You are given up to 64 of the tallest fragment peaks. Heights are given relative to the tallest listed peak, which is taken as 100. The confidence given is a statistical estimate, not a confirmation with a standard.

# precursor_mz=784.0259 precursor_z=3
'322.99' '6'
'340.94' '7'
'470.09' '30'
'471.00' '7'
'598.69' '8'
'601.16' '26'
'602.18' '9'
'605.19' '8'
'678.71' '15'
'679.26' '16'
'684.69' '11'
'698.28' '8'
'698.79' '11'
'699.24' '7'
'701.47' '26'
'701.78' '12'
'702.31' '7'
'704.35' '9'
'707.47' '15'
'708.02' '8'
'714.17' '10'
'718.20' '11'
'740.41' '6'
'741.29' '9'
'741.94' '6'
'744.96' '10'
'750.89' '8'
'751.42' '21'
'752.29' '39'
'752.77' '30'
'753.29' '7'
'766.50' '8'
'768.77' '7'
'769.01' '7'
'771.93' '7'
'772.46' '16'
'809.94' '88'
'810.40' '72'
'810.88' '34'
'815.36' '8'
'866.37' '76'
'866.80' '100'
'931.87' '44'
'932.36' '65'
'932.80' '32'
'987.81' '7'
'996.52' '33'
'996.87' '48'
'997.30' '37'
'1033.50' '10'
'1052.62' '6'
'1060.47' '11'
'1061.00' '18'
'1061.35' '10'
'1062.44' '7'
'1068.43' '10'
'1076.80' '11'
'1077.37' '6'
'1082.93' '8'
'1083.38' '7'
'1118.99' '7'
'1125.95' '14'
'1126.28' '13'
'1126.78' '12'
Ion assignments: 605.19 = y5; 704.35 = y6 +V; 1068.43 = y9 +HNI; 598.69 = y11²⁺ +GA; 679.26 = y12²⁺ +C(+57.02); 752.29 = y13²⁺ +F; 809.94 = y14²⁺ +D; 866.80 = y15²⁺ +L; 932.36 = y16²⁺ +M; 996.87 = y17²⁺ +E; 1060.47 = y18²⁺ +Q; 707.47 = y18³⁺; 741.29 = y19³⁺ +T; 470.09 = b4-H2O; 601.16 = b5-H2O; 714.17 = b6-H2O; 701.47 = b12-H2O²⁺ or y18-H2O³⁺; 471.00 = b4-H2O M+1; 602.18 = b5-H2O M+1
First choice: ETQEMLDFC(+57.02)GAHNIVSEIEK - 99%
Modified residues: carbamidomethylation on C9
Theoretical neutral mass: 2349.0617 Da
Matched intensity: 43%
Precursor neutral mass: 2349.056 Da
Order not fixed by the main ion series: G10-A11, H12-I14, S16-K20

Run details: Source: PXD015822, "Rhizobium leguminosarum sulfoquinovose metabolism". The sample was prepared from Rhizobium cf. leguminosarum. Recorded for this sample: material: whole cell lysate; treatment: sulfoquinovose. Proteolysis: trypsin. Fragmentation: CID; instrument: LTQ Orbitrap Elite. Fragments were measured at unit resolution, so match them within 0.5 m/z.